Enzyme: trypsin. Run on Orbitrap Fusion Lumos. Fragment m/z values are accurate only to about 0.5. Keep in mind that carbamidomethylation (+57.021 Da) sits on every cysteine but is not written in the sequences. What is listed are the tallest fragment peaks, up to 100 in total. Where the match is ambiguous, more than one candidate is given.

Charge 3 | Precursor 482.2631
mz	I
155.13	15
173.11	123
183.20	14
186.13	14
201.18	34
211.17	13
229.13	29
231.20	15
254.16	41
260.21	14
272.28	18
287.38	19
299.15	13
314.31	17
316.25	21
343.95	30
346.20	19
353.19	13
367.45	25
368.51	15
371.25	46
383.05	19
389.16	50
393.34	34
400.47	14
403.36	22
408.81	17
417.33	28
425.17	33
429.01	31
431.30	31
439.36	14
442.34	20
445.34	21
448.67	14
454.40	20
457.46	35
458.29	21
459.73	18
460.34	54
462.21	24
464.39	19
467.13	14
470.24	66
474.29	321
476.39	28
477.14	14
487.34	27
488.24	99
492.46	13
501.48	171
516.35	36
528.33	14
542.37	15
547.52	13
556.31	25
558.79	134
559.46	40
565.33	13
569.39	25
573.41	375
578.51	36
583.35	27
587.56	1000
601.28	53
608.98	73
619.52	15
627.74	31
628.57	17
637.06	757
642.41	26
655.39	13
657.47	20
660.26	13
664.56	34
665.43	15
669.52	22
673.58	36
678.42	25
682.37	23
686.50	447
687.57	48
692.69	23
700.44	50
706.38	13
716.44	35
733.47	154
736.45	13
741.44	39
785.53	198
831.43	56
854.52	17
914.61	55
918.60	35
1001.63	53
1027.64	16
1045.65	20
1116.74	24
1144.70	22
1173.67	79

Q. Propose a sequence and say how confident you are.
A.
* ATVGDSEVLVGNRK, probability 0.99

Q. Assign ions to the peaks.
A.
y3: 417.33
y4: 474.29
y5: 573.41
y6: 686.50
y7: 785.53
y7^2+: 393.34
y8: 914.61
y9: 1001.63
y9^2+: 501.48
y10: 1116.74
y10^2+: 558.79
y11: 1173.67
y11^2+: 587.56
y12^2+: 637.06
b2: 173.11
b3-18: 254.16
b8-18^2+: 371.25

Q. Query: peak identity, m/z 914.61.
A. The identity of the m/z 914.61 peak is y8: the last 8 residues (EVLVGNRK), charge 1+.

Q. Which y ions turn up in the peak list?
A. y3, y4, y5, y6, y7, y8, y9, y10, y11 and y12.